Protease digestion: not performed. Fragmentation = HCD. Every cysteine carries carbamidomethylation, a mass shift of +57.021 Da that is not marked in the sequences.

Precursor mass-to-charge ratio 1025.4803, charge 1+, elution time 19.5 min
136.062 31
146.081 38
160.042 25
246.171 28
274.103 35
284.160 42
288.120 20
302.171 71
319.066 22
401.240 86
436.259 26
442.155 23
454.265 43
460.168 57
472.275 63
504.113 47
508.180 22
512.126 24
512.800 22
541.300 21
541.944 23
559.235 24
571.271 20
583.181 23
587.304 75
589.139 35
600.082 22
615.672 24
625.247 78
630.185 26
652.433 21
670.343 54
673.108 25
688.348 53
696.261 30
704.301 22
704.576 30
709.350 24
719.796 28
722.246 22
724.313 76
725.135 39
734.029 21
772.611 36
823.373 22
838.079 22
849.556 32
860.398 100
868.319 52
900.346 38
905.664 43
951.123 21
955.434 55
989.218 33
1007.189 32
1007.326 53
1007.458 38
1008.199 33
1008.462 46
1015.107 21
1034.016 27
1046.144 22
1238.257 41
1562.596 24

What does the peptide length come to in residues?
Peptide length = 10 residues.

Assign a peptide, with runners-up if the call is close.
TTVVADTGDF - confident, 99%

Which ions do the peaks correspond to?
625.25: y6, 724.31: y7 +V, 823.37: y8 +V, 302.17: b3 +TTV, 401.24: b4 +V, 472.28: b5 +A, 587.30: b6 +D, 688.35: b7 +T, 860.40: b9 +GD, 454.27: b5-H2O, 670.34: b7-H2O, 1007.46: parent-H2O, 1008.46: parent-NH3, 274.10: int. DTG, 288.12: int. ADT

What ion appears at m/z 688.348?
At m/z 688.348 the ion is b7, which denotes the first 7 residues (TTVVADT), charge 1+.

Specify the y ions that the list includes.
y6, y7 and y8.

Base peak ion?
The signal at m/z 860.398 is annotated b9: the first 9 residues (TTVVADTGD), charge 1+.

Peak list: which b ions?
b3, b4, b5, b6, b7 and b9.